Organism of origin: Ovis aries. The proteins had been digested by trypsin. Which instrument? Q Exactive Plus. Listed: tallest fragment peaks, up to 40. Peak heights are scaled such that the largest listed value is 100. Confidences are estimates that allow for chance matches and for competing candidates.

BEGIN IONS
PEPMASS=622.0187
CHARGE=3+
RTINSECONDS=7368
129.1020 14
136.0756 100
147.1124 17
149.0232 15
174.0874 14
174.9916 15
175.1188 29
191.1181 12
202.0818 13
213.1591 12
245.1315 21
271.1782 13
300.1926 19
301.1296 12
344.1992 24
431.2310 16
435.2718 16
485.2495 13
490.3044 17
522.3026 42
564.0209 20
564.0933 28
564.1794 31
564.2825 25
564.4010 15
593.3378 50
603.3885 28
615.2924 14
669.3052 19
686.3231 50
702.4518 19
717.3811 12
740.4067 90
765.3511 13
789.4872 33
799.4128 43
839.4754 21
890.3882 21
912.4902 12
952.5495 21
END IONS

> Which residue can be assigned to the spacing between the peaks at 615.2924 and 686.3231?
Gap of 71.0307 observed, consistent with residue mass 71.0371 for alanine (A).

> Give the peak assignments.
- y1, 147.1124
- y4, 490.3044
- y5, 603.3885
- y6, 702.4518
- y7, 789.4872
- y8, 952.5495
- b2, 202.0818
- b5, 615.2924
- b6, 686.3231
- b7, 799.4128
- b8, 912.4902
- y1-H2O, 129.1020
- a2, 174.0874
- internal SVL, 300.1926
- internal VLM, 344.1992
- internal SVLM, 431.2310
- internal IYHA, 485.2495
- immonium Y, 136.0756

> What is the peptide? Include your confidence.
NSIYHALIYSVLMVIK (confidence 99%)
Apparently also in the isolation window: FGVEQDVDMVFASFIR [z=3] - y1 175.1188, y3 435.2718, y4 522.3026, y5 593.3378, y6 740.4067, y7 839.4754, b8 890.3882